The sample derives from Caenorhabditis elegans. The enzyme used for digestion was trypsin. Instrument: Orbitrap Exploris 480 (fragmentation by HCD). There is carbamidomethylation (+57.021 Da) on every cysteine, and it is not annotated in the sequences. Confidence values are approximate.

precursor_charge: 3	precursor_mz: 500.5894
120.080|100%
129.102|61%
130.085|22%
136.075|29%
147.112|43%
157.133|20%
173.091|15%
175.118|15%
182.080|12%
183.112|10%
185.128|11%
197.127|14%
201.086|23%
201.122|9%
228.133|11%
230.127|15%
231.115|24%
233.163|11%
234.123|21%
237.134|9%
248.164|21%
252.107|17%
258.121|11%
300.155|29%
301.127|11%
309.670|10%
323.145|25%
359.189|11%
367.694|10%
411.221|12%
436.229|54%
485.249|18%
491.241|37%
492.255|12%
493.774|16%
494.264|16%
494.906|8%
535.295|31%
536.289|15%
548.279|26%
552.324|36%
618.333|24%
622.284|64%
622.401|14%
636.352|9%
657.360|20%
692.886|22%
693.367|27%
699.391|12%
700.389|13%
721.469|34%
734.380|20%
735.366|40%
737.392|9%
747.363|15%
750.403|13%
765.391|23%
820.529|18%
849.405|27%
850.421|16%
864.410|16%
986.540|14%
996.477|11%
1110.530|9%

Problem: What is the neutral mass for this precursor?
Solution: The calculation (m/z − 1.00728) × 3 returns 1498.746 Da.

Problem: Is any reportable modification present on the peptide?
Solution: The answer is no.

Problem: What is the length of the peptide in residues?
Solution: Peptide length = 13 residues.

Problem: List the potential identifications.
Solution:
#1 HNALVTEIMDQTK, 0.99

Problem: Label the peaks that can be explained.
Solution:
147.11	y1
491.24	y4
622.28	y5
735.37	y6
864.41	y7
252.11	b2
323.15	b3
436.23	b4
535.30	b5
765.39	b7
129.10	y1-18
130.09	y1-17
359.19	y3-17
618.33	b6-18
309.67	b6-18^2
737.39	a7
494.91	prec-17^3

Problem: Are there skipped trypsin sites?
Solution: Count: 0.

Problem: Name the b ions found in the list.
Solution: b2, b3, b4, b5 and b7.

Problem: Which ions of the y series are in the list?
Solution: y1, y4, y5, y6 and y7.